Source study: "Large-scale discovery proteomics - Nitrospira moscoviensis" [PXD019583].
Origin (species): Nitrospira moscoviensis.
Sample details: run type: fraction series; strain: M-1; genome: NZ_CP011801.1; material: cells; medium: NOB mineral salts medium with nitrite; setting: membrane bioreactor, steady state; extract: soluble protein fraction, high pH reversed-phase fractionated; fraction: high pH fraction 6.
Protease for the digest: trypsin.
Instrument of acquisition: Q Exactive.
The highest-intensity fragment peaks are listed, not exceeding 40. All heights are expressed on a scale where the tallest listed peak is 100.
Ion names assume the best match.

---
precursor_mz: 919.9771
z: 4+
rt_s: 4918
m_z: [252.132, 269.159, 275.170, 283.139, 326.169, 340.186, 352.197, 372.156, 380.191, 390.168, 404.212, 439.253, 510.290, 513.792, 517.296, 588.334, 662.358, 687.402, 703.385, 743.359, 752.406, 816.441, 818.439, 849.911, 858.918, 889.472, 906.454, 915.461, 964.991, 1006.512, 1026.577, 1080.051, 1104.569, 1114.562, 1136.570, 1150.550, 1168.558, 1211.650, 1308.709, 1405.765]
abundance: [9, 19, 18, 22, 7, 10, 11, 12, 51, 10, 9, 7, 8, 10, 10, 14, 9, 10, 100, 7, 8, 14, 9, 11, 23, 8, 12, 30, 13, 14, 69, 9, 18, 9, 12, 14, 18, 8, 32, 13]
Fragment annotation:
252.13 internal-PPG
275.17 y3
283.14 internal-PGQ
326.17 b3-CH4SO
340.19 internal-PIE
372.16 b3-H2O
380.19 internal-PPGQ
390.17 b3
404.21 y4
439.25 internal-PIEV
510.29 internal-PIEVA
513.79 y10^2
517.30 y5
588.33 y6
662.36 internal-PHTVNI
687.40 y7
703.39 y14^2
743.36 b13-H2O^2
816.44 y8
849.91 b15-H2O^2
858.92 b15^2
906.45 b16-H2O^2
915.46 b16^2
964.99 b17^2
1006.51 b18-H2O^2
1026.58 y10
1104.57 b10-CH4SO
1136.57 b21^2
1150.55 b10-H2O
1168.56 b10
1211.65 y12
1308.71 y13
1405.77 y14
Possible sequences:
  ELM[Oxidation]VQVHDTVPHTVNIVTAGNPPGQPIEVALEAGK	probable, 90%
Modified residues: oxidation on M3
Theoretical neutral mass: 3675.8930 Da
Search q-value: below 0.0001
From protein: Plastocyanin-like domain-containing protein (NITMOv2_3660, A0A0K2GHG0)
Residues: 1006-1040
Protein's organism: Nitrospira moscoviensis
Precursor neutral mass: 3675.879 Da